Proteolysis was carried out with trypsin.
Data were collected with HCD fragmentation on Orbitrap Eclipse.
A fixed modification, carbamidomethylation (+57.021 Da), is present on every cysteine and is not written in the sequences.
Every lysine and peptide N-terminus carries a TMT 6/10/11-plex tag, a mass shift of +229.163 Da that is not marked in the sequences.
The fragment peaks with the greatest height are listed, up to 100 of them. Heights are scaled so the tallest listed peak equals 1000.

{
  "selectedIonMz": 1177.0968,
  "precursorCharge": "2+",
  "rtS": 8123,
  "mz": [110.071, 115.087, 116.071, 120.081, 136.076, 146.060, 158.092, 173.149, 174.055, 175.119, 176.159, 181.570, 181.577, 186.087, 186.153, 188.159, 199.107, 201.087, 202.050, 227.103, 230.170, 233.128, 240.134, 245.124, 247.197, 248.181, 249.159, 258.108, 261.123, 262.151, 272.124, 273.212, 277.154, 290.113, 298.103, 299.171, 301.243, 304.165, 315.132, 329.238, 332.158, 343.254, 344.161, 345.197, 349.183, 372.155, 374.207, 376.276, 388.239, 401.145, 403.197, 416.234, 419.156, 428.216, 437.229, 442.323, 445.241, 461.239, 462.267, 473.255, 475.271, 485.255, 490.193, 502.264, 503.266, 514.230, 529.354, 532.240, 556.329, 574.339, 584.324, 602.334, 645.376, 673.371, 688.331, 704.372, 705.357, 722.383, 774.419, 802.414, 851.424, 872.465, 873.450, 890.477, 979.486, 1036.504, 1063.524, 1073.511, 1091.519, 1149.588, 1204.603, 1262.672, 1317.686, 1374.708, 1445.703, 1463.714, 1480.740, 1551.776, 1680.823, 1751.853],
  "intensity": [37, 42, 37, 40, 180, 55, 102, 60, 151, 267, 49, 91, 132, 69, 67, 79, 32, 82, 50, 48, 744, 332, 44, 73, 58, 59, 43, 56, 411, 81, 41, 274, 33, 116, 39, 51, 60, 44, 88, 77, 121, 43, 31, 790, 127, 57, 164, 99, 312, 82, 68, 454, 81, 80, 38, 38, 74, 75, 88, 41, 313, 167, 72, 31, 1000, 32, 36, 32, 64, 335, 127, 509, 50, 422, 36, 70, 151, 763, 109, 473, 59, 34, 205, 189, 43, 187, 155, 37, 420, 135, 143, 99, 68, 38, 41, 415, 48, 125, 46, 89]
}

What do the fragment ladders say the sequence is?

The uncharged mass of the precursor at m/z 1177.0968 (2+) is 2352.179 Da.

Here is the y series, read from the C-terminus and starting from water plus a proton (19.018):
y1 175.119: +156.101 = R
y2 262.151: +87.032 = S
y3 349.183: +87.032 = S
y4 462.267: +113.084 = L/I
y6 722.383: +260.116 = a gap that fits L/I + M(+15.99), or P + Y (order open)
y7 851.424: +129.041 = E
y8 979.486: +128.062 = Q
y9 1036.504: +57.018 = G
y10 1149.588: +113.084 = L/I
y11 1262.672: +113.084 = L/I
y? 1480.740: +218.068 = a gap that fits A + M(+15.99), or M + S (order open)
y? 1551.776: +71.036 = A
y? 1680.823: +129.047 = E
y? 1751.853: +71.030 = A
Gap between the last y ion and the whole peptide (MH+): 601.33 = a mass that would fit W + W, after taking off the terminal +229.16

Starting from a proton (1.007), the b series reads from the N-terminus:
b1 345.197: +344.190 = D with the terminal +229.16
b2 416.234: +71.037 = A
b3 503.266: +87.032 = S
b4 602.334: +99.068 = V
b5 673.371: +71.037 = A
b6 802.414: +129.043 = E
b7 873.450: +71.036 = A
b? 1091.519: +218.069 = a gap that fits A + M(+15.99), or M + S (order open)
b? 1204.603: +113.084 = L/I
b? 1317.686: +113.083 = L/I
b? 1374.708: +57.022 = G

What the steps support is DASVAEA[218.069]LLGQE[260.116]LSSR; they leave the rest open. L is written for L/I.

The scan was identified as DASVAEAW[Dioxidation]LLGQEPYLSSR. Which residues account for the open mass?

W[Dioxidation] weighs 218.069, for the gap of 218.069.
PY weighs 260.116, for the gap of 260.116.
Its calculated mass is 2352.180 Da, and the precursor gives 2352.179.

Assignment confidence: fairly high
Matched peaks: 503.266 b3, 345.197 b1, 722.383 y6, 230.170 whole tag, 602.334 b4, 802.414 b6, 416.234 b2, 673.371 b5, 1091.519 b8, 1463.714 y12-NH3, 261.123 internal PY, 574.339 a4, 233.128 internal PY-CO, 475.271 a3, 388.239 a2, 175.119 y1, 873.450 b7, 1036.504 y9, 136.076 imm(Y), 485.255 b3-H2O, 374.207 internal PYL, 1063.524 a8, 705.357 y6-NH3, 1204.603 b9, 1149.588 y10, 584.324 b4-H2O, 349.183 y3, 1551.776 y13, 332.158 y3-NH3, 290.113 internal AW[Dioxidation], 774.419 a6, 158.092 y1-NH3, 1262.672 y11, 1751.853 y15, 315.132 internal GQE, 462.267 y4, 401.145 internal EAW[Dioxidation]-H2O, 201.087 internal AE, 419.156 internal EAW[Dioxidation], 262.151 y2, 428.216 internal LGQE, 461.239 internal PYLS, 445.241 y4-NH3, 245.124 y2-NH3, 490.193 internal AEAW[Dioxidation], 704.372 y6-H2O, 186.087 internal GQ, 403.197 internal AW[Dioxidation]L, 1317.686 b10, 851.424 y7, 258.108 internal QE, 299.171 internal LGQ, 645.376 a5, 1480.740 y12, 227.103 internal EP, 1680.823 y14, 249.159 internal YL-CO, 979.486 y8, 272.124 internal AEA, 1374.708 b11, 1073.511 b8-H2O, 277.154 internal YL, 532.240 internal EAW[Dioxidation]L, 199.107 internal EP-CO, 502.264 internal W[Dioxidation]LLG